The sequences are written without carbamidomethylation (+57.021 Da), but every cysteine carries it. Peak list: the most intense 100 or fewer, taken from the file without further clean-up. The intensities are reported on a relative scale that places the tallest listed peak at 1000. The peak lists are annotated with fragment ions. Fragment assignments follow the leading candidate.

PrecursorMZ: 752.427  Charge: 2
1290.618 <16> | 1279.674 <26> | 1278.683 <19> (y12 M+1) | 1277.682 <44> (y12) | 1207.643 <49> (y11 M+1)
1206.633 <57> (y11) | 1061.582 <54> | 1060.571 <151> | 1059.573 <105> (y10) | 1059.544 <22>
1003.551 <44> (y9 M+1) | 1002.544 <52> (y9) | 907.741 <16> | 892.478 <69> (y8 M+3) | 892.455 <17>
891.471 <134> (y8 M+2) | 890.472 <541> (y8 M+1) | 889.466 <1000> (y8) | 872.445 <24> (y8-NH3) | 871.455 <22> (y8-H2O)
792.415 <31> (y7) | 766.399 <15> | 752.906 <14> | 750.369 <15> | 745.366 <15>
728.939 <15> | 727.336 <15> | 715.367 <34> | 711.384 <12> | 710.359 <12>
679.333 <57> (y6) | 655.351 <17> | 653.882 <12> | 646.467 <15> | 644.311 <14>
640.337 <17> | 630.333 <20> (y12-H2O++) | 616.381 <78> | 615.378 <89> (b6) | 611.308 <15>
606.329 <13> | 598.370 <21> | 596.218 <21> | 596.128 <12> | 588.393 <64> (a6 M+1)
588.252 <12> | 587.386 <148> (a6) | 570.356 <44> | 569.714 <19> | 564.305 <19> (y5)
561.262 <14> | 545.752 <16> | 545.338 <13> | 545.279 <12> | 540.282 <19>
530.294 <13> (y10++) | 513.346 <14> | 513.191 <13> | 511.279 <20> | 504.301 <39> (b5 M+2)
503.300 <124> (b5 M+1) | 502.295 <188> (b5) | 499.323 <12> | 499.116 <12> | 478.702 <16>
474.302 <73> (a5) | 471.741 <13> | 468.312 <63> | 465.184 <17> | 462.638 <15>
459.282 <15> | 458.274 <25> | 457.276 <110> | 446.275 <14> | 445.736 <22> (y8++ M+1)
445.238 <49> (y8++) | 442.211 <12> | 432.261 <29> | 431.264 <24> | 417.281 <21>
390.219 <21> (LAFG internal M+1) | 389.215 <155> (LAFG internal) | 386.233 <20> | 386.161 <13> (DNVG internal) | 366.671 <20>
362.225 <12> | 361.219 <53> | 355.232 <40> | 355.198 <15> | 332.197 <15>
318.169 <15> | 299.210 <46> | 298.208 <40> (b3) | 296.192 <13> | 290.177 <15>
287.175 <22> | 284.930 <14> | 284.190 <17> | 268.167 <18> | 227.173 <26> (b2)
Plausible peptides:
1. LLAFGIPLDNVGFK (near certain)
Mods: none
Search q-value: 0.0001
Observed mass: 1502.839 Da
Order not fixed by the main ion series: N10-K14

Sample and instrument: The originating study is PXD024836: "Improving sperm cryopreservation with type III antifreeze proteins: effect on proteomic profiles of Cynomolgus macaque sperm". Digested with trypsin. Recorded on timsTOF Pro.